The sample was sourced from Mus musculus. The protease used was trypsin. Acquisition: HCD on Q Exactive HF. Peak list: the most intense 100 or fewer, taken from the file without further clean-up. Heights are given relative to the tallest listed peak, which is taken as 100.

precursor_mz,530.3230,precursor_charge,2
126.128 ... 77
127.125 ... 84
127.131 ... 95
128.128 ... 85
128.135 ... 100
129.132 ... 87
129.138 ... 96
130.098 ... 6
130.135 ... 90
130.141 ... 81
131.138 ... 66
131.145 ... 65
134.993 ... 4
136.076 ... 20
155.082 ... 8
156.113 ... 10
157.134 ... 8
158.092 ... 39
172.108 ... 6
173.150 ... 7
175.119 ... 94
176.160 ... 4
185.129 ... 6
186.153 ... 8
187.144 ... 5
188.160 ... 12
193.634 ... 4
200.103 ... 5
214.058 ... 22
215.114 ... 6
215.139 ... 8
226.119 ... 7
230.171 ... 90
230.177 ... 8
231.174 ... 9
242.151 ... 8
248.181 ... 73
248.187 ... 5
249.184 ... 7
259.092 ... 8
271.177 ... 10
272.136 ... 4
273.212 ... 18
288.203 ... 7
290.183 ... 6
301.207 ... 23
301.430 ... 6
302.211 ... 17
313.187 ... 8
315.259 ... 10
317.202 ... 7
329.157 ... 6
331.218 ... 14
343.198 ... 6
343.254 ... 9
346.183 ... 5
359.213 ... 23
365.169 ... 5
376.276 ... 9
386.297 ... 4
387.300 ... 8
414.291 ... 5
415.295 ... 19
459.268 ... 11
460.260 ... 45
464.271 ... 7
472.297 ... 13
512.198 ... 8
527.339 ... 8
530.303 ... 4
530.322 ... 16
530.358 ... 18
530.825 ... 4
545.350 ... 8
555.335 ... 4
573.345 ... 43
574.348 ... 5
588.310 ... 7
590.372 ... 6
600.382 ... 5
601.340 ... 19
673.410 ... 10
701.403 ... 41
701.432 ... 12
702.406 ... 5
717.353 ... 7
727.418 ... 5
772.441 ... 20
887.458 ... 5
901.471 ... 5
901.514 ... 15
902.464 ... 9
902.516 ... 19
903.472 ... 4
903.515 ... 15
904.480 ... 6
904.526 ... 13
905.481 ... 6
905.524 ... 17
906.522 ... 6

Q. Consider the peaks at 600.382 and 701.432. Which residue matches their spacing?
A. The gap is 101.050, which matches threonine (T), residue mass 101.048.

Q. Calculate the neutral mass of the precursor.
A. 1058.631 Da, from (m/z − 1.00728) × 2.

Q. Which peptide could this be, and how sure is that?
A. (tmt)-ETIQALR, 0.99

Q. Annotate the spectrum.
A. 128.135 reporter, 129.138 reporter, 127.131 reporter, 175.119 y1, 230.171 whole tag, 130.135 reporter, 129.132 reporter, 128.128 reporter, 127.125 reporter, 130.141 reporter, 126.128 reporter, 131.138 reporter, 131.145 reporter, 460.260 b2, 573.345 b3, 701.403 b4, 158.092 y1-NH3, 359.213 b1, 772.441 b5, 530.322 p 2+, 331.218 a1, 701.432 y6, 673.410 a4, 271.177 y2-NH3, 231.174 whole tag isotope, 313.187 IQA internal, 545.350 a3, 288.203 y2, 343.198 TIQ internal, 702.406 b4 isotope, 574.348 b3 isotope, 600.382 y5, 530.825 p 2+ isotope, 555.335 b3-H2O
Probably mixed in: (tmt)-IEELGGGR, 2+, precursor 530.30. Ions: 346.183 y4, 459.268 y5, 472.297 b2, 588.310 y6, 601.340 b3, 717.353 y7